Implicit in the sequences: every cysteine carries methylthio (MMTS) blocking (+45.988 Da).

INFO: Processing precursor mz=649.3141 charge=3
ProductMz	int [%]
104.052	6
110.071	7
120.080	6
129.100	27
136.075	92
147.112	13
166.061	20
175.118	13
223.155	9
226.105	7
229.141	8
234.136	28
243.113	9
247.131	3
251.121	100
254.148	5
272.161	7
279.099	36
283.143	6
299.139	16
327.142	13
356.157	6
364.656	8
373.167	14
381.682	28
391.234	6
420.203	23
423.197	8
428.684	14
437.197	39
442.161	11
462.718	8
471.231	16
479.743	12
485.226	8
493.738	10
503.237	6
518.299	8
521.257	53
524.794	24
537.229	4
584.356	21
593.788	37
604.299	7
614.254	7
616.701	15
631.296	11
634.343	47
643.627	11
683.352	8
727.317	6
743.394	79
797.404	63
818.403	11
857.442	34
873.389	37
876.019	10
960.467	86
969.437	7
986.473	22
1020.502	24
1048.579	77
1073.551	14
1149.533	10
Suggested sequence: MKENQNQIYYITGESK
Estimated probability: 99%
Alternative assignments: -
Mods: none; Elemental formula: C84H132N22O29S; Monoisotopic mass: 1944.9251 Da; Precursor error: -2.4 ppm; Bonds covered: 9 of 15; Species: Heligmosomoides polygyrus; Measured neutral mass: 1944.920 Da; Residues the ladder does not order: M1-Q5, G13-S15
Identified fragments:
- 104.052: immonium M
- 129.100: y1-H2O+
- 136.075: immonium Y
- 147.112: y1+
- 243.113: b2-NH3+
- 254.148: internal-ITG-H2O
- 272.161: internal-ITG
- 364.656: b6-NH3++
- 373.167: b6++
- 420.203: y4+
- 428.684: b7-NH3++
- 437.197: b7++
- 493.738: b8++
- 521.257: y5+
- 614.254: b5-NH3+
- 631.296: b5+
- 634.343: y6+
- 727.317: b6-H2O+
- 797.404: y7+
- 873.389: b7+
- 960.467: y8+
- 969.437: b8-NH3+
- 986.473: b8+
- 1073.551: y9+
- 1149.533: b9+

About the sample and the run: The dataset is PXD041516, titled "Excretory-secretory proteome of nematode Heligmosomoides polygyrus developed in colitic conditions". The specimen is from Heligmosomoides polygyrus bakeri. Recorded for this sample: material: excretory-secretory products; time: L4 stage (6 days post infection). The digesting enzyme was trypsin. The peptides were measured on LTQ Orbitrap Elite.